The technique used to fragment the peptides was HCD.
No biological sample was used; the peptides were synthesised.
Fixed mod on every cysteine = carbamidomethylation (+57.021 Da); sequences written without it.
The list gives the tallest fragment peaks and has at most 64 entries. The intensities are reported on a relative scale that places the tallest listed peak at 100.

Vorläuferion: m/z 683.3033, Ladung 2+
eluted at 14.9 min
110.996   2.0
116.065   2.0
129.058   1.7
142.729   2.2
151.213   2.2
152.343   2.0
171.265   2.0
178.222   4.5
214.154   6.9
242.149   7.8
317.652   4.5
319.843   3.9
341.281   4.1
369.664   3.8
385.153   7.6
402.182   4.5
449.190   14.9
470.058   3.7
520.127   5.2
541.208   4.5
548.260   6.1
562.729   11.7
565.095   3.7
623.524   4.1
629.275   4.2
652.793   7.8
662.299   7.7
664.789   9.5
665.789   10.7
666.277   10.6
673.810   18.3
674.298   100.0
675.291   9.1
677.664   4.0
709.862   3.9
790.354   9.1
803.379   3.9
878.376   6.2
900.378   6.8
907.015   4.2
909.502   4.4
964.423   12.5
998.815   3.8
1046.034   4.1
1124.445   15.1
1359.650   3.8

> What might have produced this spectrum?
QLCSSQNVNCR
Reliability: 99%

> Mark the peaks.
674.298 -> precursor-H2O++, 1124.445 -> y(9)+, 449.190 -> y(3)+, 964.423 -> y(8)+, 562.729 -> y(9)++, 790.354 -> y(6)+, 242.149 -> b(2)+, 662.299 -> y(5)+, 385.153 -> b(3)-NH3+, 214.154 -> a(2)+, 900.378 -> b(8)-NH3+, 548.260 -> y(4)+, 402.182 -> b(3)+